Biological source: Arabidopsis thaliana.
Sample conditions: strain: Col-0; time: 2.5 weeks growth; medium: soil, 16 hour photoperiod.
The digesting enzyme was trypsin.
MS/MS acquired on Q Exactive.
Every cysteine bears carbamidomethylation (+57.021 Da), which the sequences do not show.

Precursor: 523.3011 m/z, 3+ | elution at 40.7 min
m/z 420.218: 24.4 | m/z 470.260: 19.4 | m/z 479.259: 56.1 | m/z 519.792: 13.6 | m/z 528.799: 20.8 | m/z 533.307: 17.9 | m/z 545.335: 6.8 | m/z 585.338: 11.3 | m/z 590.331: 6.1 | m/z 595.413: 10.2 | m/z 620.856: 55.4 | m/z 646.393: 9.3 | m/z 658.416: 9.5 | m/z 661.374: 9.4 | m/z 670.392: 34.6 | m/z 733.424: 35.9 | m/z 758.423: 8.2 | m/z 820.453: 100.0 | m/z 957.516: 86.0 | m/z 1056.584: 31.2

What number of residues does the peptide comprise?
It has 15 residues.

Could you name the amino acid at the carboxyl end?
Arginine [R].

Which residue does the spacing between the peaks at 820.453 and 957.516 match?
Taking the difference yields 137.063, in agreement with histidine (H), residue mass 137.059.

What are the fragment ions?
420.22 = y4, 533.31 = y5, 646.39 = y6, 733.42 = y7, 820.45 = y8, 957.52 = y9, 479.26 = y9²⁺, 1056.58 = y10, 528.80 = y10²⁺, 585.34 = y11²⁺, 620.86 = y12²⁺, 670.39 = y13²⁺, 470.26 = y9-H2O²⁺, 519.79 = y10-H2O²⁺

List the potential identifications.
#1 DLVAIVHSSLLGTSR: very strong, 99%

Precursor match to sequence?
theoretical_mz=523.2983; error=+5.4 ppm.

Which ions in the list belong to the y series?
y4, y5, y6, y7, y8, y9, y10, y11, y12 and y13.

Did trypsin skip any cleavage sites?
No site was missed.